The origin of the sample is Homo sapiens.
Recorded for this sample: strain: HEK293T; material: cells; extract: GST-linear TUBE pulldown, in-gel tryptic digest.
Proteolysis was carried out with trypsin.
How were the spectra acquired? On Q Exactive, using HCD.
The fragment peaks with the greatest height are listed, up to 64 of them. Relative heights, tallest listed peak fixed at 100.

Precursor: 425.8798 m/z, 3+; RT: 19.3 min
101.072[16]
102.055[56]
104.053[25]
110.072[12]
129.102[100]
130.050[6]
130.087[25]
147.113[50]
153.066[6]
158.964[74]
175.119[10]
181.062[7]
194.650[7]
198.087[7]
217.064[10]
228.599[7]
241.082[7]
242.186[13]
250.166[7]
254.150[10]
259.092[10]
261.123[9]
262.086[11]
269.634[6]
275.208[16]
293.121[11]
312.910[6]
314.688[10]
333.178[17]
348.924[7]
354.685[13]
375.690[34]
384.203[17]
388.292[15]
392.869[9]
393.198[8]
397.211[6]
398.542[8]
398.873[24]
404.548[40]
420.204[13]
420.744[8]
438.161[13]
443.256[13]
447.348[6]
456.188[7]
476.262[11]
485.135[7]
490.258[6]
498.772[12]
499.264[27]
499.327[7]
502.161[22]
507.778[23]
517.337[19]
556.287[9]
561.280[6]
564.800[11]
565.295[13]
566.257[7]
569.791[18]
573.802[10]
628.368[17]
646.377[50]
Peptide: M[Oxidation]NEE[Dehydrated]KEELKK (leaning, 75%) / M[Oxidation]NE[Dehydrated]EKEELKK (doubtful, 10%) / something unlisted (doubtful, 15%)
Too few site-determining ions to place the modification firmly.
Observed mass: 1274.618 Da
Peaks accounted for (top candidate): 147.11 (y1 +K), 275.21 (y2 +K), 388.29 (y3 +L), 194.65 (y3++), 517.34 (y4 +E), 646.38 (y5 +E), 443.26 (y7++ +E[Dehydrated]K), 507.78 (y8++ +E), 564.80 (y9++ +N), 262.09 (b2 +M[Oxidation]N), 502.16 (b4 +EE[Dehydrated]), 129.10 (y1-H2O), 130.09 (y1-NH3), 499.33 (y4-H2O), 250.17 (y4-H2O++), 628.37 (y5-H2O), 314.69 (y5-H2O++), 498.77 (y8-H2O++), 499.26 (y8-NH3++), 556.29 (y9-NH3++), 198.09 (b2-CH4SO), 438.16 (b4-CH4SO), 485.14 (b4-NH3), 566.26 (b5-CH4SO), 404.55 (precursor-CH4SO+++), 420.20 (precursor-NH3+++), 102.06 (E immonium), 104.05 (M immonium)